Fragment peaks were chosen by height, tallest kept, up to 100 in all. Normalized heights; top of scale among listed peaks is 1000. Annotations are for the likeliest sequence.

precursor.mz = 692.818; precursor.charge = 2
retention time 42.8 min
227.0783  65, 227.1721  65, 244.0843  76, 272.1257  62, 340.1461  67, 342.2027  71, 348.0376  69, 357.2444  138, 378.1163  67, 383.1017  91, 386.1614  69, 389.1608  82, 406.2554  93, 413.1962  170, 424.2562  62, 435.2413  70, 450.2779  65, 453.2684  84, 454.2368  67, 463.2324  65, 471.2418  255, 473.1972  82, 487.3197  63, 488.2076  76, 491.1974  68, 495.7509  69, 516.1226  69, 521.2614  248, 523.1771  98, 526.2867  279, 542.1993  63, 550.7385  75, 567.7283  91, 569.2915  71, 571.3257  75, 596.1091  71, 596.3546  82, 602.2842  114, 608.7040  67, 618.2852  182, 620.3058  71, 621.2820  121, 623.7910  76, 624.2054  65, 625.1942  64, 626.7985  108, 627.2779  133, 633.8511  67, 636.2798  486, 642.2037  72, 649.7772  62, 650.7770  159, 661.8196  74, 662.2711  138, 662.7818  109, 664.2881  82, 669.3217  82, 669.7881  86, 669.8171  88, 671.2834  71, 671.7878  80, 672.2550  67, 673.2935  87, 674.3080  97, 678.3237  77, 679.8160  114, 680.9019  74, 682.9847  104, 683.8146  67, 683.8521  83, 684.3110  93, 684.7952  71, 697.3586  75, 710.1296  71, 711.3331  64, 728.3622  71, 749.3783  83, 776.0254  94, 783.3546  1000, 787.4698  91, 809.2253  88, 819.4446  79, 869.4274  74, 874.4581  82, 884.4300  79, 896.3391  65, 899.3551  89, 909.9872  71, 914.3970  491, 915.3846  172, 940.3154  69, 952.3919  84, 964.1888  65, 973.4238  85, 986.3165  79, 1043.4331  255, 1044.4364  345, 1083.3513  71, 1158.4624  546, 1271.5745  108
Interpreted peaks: 783.3546: y7 | 1158.4624: y10 | 914.3970: y8 | 636.2798: y11²⁺ | 471.2418: b4 | 1043.4331: y9 | 521.2614: y5 | 618.2852: y6-H2O | 627.2779: y11-H2O²⁺ | 602.2842: b5 | 1271.5745: y11 | 684.3110: p-NH3²⁺ | 342.2027: b3 | 683.8146: p-H2O²⁺ | 227.1721: b2
Top candidate: LLDEMFDSTASR (near certain, 99%)
Modified residues: none
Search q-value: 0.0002
Observed mass: 1383.621 Da
Order not shown by the fragments: F6-D7, S8-R12

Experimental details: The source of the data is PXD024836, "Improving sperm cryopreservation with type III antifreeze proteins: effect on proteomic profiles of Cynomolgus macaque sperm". Experimental condition: organism: Macaca fascicularis; material: sperm. Proteolysis was carried out with trypsin. Tandem mass spectra were obtained on timsTOF Pro.